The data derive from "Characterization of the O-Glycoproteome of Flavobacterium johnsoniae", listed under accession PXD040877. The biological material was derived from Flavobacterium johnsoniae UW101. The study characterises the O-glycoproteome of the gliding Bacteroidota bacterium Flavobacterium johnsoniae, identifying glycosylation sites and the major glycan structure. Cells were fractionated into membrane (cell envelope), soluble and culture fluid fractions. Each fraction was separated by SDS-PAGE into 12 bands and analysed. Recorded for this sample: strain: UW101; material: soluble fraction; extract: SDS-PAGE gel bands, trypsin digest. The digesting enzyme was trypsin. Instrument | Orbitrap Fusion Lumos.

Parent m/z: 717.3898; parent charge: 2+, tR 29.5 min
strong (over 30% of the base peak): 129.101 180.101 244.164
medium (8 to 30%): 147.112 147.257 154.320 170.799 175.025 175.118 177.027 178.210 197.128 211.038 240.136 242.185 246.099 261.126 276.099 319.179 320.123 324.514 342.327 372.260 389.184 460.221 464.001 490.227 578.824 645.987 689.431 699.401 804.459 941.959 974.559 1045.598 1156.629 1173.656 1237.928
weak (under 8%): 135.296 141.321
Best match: IM[Oxidation]QAGIDFGLKPK - near certain, 99%
Modified residues: oxidation on M2; Elemental formula: C65H108N16O18S; Theoretical neutral mass: 1432.7748 Da; Precursor mass error: -6.8 ppm; Matched intensity: 48%; Bonds covered: 8 of 12; Source protein: Imidazolonepropionase (hutI, A5FB49); Position in protein: 234-246; Protein's organism: Flavobacterium johnsoniae; Order not fixed by the main ion series: I1-M2, G5-I6, F8-L10
Peak labels:
- 147.112: y1
- 244.164: y2
- 372.260: y3
- 689.431: y6
- 804.459: y7
- 974.559: y9
- 1045.598: y10
- 1173.656: y11
- 261.126: b2
- 389.184: b3
- 460.221: b4
- 129.101: y1-H2O
- 1156.629: y11-NH3
- 578.824: y11-NH3²⁺
- 197.128: b2-CH4SO
- 320.123: internal DFG